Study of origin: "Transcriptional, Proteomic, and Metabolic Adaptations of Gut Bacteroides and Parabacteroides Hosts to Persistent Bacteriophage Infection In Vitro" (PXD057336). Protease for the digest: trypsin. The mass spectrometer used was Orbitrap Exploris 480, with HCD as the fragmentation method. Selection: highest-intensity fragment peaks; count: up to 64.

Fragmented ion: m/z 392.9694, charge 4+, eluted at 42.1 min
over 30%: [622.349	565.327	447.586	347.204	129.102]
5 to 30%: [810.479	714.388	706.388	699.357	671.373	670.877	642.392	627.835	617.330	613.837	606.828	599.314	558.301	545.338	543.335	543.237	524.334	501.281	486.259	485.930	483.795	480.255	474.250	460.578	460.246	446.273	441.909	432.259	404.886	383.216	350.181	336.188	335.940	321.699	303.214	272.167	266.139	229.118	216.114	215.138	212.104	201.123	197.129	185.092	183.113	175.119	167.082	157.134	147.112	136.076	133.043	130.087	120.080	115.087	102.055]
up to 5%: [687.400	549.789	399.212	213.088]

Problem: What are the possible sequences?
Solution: IDPNYRPAPIERK (0.99)

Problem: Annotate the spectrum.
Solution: {"immonium E": 102.055, "y1-H2O": 129.102, "y1-NH3": 130.087, "immonium Y": 136.076, "y1": 147.112, "int(DP-CO)": 185.092, "a2": 201.123, "int(PN)": 212.104, "int(DP)": 213.088, "b2": 229.118, "y2": 303.214, "y5²⁺": 321.699, "y11⁴⁺": 335.940, "y11⁴⁺ iso1": 336.188, "y3": 432.259, "y11³⁺": 447.586, "y8²⁺": 483.795, "y12³⁺": 485.930, "y4": 545.338, "y9²⁺": 565.327, "y10-NH3²⁺": 613.837, "y10²⁺": 622.349, "y5": 642.392, "y11²⁺": 670.877, "y11²⁺ iso1": 671.373, "int(PNYRPA)": 699.357, "y7": 810.479}